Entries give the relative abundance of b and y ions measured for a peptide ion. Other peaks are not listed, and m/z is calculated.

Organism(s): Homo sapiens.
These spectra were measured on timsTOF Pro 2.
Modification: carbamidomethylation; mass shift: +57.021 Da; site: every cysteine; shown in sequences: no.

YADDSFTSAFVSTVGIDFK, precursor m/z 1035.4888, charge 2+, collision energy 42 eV
409.208 92 y3
465.162 46 b4
522.292 100 y4
552.194 16 b5
579.314 70 y5
678.382 17 y6
800.310 98 b7
866.462 78 y8
887.342 48 b8
958.379 84 b9
965.530 76 y9
1112.599 41 y10
1183.636 81 y11

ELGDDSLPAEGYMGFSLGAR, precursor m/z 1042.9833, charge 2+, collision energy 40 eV
303.178 83 y3
415.182 83 b4
503.294 39 y5
530.209 49 b5
617.241 83 b6
650.362 68 y6
707.383 34 y7
730.325 100 b7
838.424 27 y8
898.415 31 b9
1001.487 21 y9
1027.458 83 b10
1058.509 25 y10
1187.551 20 y11
1258.589 20 y12
1355.641 40 y13
1378.583 62 b13
1670.784 20 y16

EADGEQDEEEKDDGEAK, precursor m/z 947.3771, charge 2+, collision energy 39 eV
404.214 85 y4
502.178 76 b5
745.263 100 b7
762.363 65 y7
891.405 35 y8

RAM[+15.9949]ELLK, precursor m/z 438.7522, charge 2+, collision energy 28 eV
260.197 7 y2
373.281 5 y3
375.181 13 b3
502.324 7 y4
504.223 74 b4
617.308 100 b5
649.359 14 y5
720.396 9 y6
730.392 45 b6